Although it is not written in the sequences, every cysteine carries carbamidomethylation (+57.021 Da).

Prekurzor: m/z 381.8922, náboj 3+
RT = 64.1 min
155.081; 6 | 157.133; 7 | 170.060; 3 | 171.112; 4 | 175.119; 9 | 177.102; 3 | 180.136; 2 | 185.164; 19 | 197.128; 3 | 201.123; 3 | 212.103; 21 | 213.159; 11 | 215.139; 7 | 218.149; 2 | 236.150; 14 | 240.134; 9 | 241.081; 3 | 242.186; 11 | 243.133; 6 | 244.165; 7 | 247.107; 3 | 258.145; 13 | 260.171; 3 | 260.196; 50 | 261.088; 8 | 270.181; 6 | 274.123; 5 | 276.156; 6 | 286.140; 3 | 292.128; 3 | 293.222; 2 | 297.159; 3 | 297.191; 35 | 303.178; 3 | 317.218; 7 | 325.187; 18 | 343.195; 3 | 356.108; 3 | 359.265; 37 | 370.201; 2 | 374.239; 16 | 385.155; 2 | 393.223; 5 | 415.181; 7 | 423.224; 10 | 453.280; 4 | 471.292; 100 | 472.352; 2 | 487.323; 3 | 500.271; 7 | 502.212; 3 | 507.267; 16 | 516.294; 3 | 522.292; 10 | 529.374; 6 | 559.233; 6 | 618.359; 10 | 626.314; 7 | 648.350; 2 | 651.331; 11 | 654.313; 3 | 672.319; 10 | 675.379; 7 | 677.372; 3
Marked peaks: 260.196 y2 +LK; 359.265 y3 +V; 180.136 y3^2; 472.352 y4 +I; 529.374 y5 +G; 242.186 b2 +LK; 500.271 b4 +EE; 672.319 b6 +DG; 654.313 b6-H2O; 270.181 int GIV; 286.140 int DGI; 415.181 int EDGI; 502.212 int KEED
Assignment: LKEEDGIVLK
How sure: 0.99
PTMs: none
Formula: C51H90N12O17
Monoisotopic mass: 1142.6547 Da
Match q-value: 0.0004
Protein: ornithine decarboxylase (speC, Q9HVQ3)

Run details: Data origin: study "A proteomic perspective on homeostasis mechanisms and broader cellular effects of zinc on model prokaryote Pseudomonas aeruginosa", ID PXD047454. In terms of species, the sample is from Pseudomonas aeruginosa PAO1. Proteomic study of how zinc availability affects Pseudomonas aeruginosa, comparing cultures grown in M9 minimal medium with or without 14.2 µM added Zn2+. Strain MPAO1 and a cntM knockout unable to make the zinc-complexing metabolite pseudopaline were used, with biological triplicates analysed by both DDA and DIA. Proteolysis was carried out with trypsin. The instrument used was Q Exactive.